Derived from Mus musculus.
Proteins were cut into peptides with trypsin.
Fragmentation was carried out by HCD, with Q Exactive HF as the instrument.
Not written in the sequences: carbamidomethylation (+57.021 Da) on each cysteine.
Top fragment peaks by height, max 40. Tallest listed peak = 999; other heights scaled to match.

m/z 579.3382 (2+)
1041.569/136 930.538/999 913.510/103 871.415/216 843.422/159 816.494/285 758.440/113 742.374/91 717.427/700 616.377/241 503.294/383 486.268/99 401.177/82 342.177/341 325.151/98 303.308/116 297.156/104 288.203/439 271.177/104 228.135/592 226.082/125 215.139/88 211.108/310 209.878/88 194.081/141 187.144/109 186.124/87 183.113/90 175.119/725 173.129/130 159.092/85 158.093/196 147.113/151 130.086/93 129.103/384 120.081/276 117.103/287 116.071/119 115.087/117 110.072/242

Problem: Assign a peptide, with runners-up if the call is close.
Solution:
1. VQNVTISQIR	0.99

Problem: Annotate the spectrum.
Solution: 158.093 is y1-NH3 | 175.119 is y1 | 187.144 is int. TI-CO | 211.108 is b2-NH3 | 215.139 is int. TI | 228.135 is b2 | 271.177 is y2-NH3 | 288.203 is y2 | 325.151 is b3-NH3 | 342.177 is b3 | 486.268 is y4-NH3 | 503.294 is y4 | 616.377 is y5 | 717.427 is y6 | 816.494 is y7 | 913.510 is y8-NH3 | 930.538 is y8 | 1041.569 is y9-NH3

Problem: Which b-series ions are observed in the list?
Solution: b2 and b3.

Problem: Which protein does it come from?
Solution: Cytosolic endo-beta-N-acetylglucosaminidase (Engase, Q8BX80), residues 610 to 619.

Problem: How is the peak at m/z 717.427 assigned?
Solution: That peak, m/z 717.427, is y6: the last 6 residues (TISQIR), charge 1+.